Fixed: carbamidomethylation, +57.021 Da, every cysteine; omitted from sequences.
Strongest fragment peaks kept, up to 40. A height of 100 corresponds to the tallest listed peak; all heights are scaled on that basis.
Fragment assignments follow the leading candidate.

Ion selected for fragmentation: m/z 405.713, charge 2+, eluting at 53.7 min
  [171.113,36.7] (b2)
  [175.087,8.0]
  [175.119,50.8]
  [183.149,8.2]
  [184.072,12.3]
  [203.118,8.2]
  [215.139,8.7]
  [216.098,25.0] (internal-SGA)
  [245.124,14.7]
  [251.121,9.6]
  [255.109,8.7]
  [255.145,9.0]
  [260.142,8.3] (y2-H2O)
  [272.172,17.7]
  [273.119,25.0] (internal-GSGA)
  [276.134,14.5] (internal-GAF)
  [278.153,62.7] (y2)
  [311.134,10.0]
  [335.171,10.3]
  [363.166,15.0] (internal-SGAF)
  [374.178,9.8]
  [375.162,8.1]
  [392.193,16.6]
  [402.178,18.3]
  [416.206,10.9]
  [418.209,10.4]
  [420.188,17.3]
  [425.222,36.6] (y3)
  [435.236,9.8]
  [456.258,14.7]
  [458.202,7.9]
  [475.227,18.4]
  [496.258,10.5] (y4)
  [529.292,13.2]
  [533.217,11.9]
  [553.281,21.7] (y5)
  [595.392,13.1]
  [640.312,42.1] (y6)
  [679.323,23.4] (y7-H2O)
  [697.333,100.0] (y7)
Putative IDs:
1) LGSGAFMK (prob. 99%)
Measured neutral mass: 809.411 Da

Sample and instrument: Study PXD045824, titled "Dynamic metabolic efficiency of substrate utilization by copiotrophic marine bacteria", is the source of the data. Species in the dataset: Alteromonas macleodii and Ruegeria pomeroyi DSS-3. Sample details: strain: DSS-3; material: cells; medium: glucose + acetate. Enzymatic digestion was performed using trypsin. Run on Orbitrap Fusion.